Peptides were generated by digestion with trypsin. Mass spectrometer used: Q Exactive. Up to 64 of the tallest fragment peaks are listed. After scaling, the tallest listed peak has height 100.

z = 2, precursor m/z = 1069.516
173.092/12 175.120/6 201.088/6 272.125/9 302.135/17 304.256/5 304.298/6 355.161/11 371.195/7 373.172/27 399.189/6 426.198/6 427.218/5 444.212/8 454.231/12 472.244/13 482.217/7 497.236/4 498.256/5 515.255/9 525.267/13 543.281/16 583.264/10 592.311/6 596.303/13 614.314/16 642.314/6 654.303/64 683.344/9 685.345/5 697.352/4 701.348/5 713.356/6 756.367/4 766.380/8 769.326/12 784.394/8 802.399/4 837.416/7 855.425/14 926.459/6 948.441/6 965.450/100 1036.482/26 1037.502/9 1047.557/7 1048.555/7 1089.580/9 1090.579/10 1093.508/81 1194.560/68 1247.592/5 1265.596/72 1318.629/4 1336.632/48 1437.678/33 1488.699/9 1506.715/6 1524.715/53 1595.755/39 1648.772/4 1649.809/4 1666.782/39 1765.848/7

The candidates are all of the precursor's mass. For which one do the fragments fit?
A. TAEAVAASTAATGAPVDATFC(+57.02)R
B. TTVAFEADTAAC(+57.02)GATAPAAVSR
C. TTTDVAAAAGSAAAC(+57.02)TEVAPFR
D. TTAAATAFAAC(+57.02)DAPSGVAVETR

A

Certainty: very strong, 99%
Ion assignments: 173.092 (b2) | 175.120 (y1) | 201.088 (int AE) | 272.125 (int AEA) | 302.135 (b3) | 355.161 (b4-H2O) | 371.195 (int AEAV) | 373.172 (b4) | 454.231 (b5-H2O) | 472.244 (b5) | 482.217 (y3) | 525.267 (b6-H2O) | 543.281 (b6) | 583.264 (y4) | 596.303 (b7-H2O) | 614.314 (b7) | 654.303 (y5) | 683.344 (b8-H2O) | 701.348 (b8) | 769.326 (y6) | 784.394 (b9-H2O) | 802.399 (b9) | 855.425 (b10-H2O) | 926.459 (b11-H2O) | 965.450 (y8) | 1036.482 (y9) | 1093.508 (y10) | 1194.560 (y11) | 1247.592 (y12-H2O) | 1265.596 (y12) | 1318.629 (y13-H2O) | 1336.632 (y13) | 1437.678 (y14) | 1506.715 (y15-H2O) | 1524.715 (y15) | 1595.755 (y16) | 1648.772 (y17-H2O) | 1666.782 (y17) | 1765.848 (y18)